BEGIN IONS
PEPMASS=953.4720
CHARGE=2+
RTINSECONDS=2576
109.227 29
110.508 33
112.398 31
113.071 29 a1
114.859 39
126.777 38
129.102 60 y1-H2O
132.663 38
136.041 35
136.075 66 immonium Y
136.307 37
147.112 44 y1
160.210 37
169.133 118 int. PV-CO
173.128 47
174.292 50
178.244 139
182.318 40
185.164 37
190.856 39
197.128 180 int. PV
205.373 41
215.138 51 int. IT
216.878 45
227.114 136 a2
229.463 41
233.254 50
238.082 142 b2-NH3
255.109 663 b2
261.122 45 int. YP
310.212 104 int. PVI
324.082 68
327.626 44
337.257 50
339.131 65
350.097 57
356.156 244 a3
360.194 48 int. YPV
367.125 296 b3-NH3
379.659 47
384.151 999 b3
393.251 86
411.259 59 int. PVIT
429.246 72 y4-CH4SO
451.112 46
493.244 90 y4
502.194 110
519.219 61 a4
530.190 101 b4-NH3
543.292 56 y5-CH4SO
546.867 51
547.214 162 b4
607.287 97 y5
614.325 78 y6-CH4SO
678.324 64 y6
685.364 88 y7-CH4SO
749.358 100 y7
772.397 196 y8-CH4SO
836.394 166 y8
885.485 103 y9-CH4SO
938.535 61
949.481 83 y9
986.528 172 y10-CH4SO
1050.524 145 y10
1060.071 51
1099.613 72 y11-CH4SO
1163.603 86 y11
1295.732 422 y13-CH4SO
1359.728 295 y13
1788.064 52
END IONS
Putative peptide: [+26.0157]-NNEYPVITISAANAQM[+15.9949]K
How sure: 0.80
Measured neutral mass: 1904.929 Da

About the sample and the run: The sample under study is from Prevotella intermedia ATCC 25611 = DSM 20706. Sample details: strain: ATCC 25611; medium: brain-heart infusion and tryptic soy broth with hemin, vitamin K and cysteine; time: 24 h growth. The digest was prepared with trypsin. Acquisition was done on Orbitrap Fusion Lumos.